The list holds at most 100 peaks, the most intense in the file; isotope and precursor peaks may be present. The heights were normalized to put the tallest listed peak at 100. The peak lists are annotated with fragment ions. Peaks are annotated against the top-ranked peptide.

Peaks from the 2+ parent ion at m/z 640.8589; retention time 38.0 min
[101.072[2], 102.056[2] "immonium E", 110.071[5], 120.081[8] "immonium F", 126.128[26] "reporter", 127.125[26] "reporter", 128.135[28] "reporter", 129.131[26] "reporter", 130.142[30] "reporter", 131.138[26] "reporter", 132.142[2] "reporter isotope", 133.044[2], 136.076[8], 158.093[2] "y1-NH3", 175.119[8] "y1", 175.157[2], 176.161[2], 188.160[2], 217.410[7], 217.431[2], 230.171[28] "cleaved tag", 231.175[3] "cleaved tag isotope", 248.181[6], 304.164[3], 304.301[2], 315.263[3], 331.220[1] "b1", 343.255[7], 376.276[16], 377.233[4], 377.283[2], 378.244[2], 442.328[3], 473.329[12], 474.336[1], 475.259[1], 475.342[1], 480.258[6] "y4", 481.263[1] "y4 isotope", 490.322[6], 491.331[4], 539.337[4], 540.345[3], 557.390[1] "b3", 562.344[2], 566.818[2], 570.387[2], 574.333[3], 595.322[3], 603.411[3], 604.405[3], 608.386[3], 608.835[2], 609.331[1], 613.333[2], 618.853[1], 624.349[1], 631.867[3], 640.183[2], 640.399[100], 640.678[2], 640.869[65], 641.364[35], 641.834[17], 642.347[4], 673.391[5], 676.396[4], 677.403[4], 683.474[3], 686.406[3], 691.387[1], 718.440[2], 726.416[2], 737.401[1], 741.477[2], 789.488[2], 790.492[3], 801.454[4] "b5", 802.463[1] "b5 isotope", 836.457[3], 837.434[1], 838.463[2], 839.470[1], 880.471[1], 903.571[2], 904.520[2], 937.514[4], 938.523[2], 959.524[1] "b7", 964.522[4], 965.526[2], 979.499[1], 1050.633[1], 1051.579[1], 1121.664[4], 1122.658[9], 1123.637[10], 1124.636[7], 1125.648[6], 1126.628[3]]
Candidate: (tmt)-TLLEDGTFR, probability 0.90
Theoretical neutral mass: 1279.6975 Da; Precursor mass error: +4.5 ppm; Intensity explained: 33%; Stretches of unproven order: E4-D5, G6-T7

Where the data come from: Species sampled: Rattus norvegicus. Sample details: material: adenohypophysis; multiplexed conditions: negative control and GnRH (gonadorelin) treated. The peptides come from proteins digested with trypsin. Mass spectrometer Q Exactive HF, fragmentation HCD.